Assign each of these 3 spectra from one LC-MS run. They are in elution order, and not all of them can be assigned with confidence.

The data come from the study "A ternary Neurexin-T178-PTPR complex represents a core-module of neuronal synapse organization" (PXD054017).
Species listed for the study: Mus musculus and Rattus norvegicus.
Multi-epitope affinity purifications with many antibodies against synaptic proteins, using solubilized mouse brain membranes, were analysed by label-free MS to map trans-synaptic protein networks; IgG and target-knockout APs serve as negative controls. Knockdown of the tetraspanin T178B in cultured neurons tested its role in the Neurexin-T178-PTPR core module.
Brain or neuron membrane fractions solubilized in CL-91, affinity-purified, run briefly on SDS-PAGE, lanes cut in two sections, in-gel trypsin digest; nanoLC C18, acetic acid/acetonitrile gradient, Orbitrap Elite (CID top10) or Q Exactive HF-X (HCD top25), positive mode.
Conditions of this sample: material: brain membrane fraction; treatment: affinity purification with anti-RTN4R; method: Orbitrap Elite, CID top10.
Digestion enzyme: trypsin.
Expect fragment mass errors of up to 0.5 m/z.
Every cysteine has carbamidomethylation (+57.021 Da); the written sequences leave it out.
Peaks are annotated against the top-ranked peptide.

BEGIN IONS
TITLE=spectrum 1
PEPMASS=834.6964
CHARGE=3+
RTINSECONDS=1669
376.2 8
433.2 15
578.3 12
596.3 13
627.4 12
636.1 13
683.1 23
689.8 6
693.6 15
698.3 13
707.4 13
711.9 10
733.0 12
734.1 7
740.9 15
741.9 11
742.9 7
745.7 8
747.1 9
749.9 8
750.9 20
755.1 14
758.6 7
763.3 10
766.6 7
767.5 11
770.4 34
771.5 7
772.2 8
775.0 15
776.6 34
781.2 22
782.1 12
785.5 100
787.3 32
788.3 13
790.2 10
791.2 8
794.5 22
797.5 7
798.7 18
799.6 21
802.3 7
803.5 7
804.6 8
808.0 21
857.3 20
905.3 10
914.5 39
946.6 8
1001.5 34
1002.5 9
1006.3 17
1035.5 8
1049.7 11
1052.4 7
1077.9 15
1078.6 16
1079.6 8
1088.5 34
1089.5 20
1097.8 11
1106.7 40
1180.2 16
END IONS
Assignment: not identified

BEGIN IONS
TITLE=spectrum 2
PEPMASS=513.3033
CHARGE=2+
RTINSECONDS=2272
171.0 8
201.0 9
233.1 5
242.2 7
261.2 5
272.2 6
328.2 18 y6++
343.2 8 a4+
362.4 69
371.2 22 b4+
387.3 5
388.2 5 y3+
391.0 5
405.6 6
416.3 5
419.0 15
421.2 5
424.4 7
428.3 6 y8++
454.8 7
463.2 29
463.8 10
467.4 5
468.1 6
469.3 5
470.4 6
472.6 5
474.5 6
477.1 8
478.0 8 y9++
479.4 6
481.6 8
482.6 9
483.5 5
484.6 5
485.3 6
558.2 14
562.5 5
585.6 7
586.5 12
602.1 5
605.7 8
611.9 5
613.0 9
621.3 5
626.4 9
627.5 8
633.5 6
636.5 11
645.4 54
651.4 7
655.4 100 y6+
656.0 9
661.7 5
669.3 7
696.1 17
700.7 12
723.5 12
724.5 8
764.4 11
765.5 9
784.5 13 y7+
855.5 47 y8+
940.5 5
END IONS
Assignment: AVAEPGIQLK (90%)
Molecular formula: C46H80N12O14
Explained intensity: 30%

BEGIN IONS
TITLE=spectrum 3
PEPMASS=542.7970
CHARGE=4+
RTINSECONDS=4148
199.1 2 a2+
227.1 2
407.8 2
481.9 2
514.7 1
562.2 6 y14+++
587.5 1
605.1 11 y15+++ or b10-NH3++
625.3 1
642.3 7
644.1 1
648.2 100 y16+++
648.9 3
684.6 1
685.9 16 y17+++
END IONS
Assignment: LLEELQRLETELGRPSER (90%)
Molecular formula: C92H158N28O32
Explained intensity: 87%